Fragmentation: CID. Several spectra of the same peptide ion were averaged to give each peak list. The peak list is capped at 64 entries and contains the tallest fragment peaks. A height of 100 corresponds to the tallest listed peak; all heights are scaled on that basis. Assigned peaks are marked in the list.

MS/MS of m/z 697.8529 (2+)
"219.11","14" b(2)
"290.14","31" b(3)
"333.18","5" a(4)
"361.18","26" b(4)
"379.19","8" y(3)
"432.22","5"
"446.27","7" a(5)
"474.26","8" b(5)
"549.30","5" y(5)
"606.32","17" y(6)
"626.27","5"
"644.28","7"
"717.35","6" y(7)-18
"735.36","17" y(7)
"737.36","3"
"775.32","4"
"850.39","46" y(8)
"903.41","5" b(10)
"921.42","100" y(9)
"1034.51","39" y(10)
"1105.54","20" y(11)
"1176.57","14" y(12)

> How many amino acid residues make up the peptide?
Length: 14 residues.

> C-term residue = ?
Lysine, K.

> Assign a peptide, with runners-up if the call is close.
AFAAIADEGGLTMK
Posterior probability: 99%
Could also be: none

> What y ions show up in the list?
y3, y5, y6, y7, y8, y9, y10, y11 and y12.

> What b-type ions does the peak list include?
b2, b3, b4, b5 and b10.

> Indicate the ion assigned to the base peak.
At m/z 921.42 the ion is y(9), which denotes the last 9 residues (ADEGGLTMK), charge 1+.